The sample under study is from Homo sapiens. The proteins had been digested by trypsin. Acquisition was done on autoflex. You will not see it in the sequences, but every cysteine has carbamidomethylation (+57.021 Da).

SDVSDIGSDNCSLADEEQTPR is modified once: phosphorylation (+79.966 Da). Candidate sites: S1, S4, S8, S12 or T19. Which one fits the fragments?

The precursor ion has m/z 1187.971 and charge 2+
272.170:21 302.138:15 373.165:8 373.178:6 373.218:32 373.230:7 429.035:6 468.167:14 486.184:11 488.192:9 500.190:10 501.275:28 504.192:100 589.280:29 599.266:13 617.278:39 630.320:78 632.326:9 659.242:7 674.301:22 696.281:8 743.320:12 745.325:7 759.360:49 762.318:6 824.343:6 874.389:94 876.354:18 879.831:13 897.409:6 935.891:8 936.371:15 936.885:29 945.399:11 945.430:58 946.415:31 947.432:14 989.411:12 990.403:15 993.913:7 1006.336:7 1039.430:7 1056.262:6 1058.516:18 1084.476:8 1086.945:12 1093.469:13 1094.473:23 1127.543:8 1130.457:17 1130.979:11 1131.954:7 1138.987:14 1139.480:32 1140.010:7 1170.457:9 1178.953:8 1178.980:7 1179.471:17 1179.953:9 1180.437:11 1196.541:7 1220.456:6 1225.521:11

Assigned site S12: SDVSDIGSDNCS[+79.9663]LADEEQTPR. S12 fits b9 at 876.354, b10 at 990.403 and y10 at 1225.521; the alternative, S8, fails to. Judged by y5 at 630.320, y7 at 874.389 and y8 at 945.430, the fit is to S12 and not to T19. b5 at 504.192, b6 at 617.278 and b7 at 674.301: consistent with S12, not with S4.

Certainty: almost certain, 98%
Peak assignments:
m/z 272.170: y2
m/z 373.218: y3
m/z 501.275: y4
m/z 630.320: y5
m/z 759.360: y6
m/z 874.389: y7
m/z 945.430: y8
m/z 1058.516: y9
m/z 1225.521: y10
m/z 879.831: y15++
m/z 936.371: y16++
m/z 1086.945: y19++
m/z 302.138: b3
m/z 504.192: b5
m/z 617.278: b6
m/z 674.301: b7
m/z 876.354: b9
m/z 990.403: b10
m/z 1127.543: y10-H3PO4
m/z 486.184: b5-H2O
m/z 599.266: b6-H2O
m/z 743.320: b8-H2O
m/z 589.280: a6
m/z 1138.987: precursor-H3PO4++
m/z 1178.953: precursor-H2O++
m/z 1179.471: precursor-NH3++
m/z 1139.480: precursor-H3PO4++ 13C